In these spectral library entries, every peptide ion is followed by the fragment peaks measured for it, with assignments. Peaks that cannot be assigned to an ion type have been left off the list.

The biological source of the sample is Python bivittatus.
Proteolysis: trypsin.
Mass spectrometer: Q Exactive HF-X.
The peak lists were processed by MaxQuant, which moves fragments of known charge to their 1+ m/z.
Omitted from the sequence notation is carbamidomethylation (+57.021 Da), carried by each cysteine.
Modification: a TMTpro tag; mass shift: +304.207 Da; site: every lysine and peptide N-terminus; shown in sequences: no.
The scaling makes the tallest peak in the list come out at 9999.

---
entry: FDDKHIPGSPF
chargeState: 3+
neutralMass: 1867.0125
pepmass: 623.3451
mz: [110.07, 120.08, 155.08, 157.10, 166.09, 167.08, 185.09, 223.16, 224.10, 242.11, 251.15, 263.14, 305.21, 332.16, 339.17, 350.17, 452.28, 486.23, 504.25, 567.31, 570.37, 682.34, 685.39, 759.93, 1086.64, 1114.64, 1223.70, 1251.70, 1336.79, 1364.78, 1587.87]
I: [3977, 465, 655, 368, 189, 142, 825, 191, 294, 1134, 248, 7299, 1133, 695, 213, 892, 310, 258, 1960, 622, 200, 1512, 213, 128, 424, 6196, 4326, 9999, 1800, 1820, 207]
ann: ["imm H", "imm F", "int. PG", "int. SP-CO", "y1+", "int. SP-H2O", "int. SP", "int. HI-CO", "int. PGS-H2O", "int. PGS", "int. HI", "y2+", "whole tag", "y3-H2O+", "int. PGSP", "y3+", "b1+", "y5-H2O+", "y5+", "b2+", "int. KH", "b3+", "int. DKH", "b8++", "a4+", "b4+", "a5+", "b5+", "a6+", "b6+", "b9-H2O+"]
Confidence: 99%